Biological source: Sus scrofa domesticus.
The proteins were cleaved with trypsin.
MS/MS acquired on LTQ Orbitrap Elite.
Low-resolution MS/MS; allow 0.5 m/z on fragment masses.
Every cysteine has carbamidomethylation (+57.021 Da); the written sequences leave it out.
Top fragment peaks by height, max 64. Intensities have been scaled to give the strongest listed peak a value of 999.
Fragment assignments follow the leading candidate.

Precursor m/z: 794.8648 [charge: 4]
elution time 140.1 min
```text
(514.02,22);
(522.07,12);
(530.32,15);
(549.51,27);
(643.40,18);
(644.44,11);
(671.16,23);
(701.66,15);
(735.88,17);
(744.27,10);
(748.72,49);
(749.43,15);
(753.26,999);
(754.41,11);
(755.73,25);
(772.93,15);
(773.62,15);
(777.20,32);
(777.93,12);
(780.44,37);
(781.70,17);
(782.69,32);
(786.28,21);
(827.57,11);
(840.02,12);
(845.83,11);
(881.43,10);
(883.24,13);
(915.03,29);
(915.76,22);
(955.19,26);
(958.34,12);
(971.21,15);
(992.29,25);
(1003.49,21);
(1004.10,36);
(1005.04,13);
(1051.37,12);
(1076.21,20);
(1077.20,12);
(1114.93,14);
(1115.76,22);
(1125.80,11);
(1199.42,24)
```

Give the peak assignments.
514.02: y9^2
780.44: y7
915.03: y23^3

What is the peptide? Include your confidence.
APHETYDVYCYVDHLDGDVFHITAPNK, probability 99%

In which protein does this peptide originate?
Versican core protein (VCAN, F1REZ2), residues 309 to 335 (shared; other genes: 4).

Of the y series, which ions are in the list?
y7, y9 and y23.

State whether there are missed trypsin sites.
No, none.

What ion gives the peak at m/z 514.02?
That's y9^2 at m/z 514.02, in other words the last 9 residues (VFHITAPNK), charge 2+.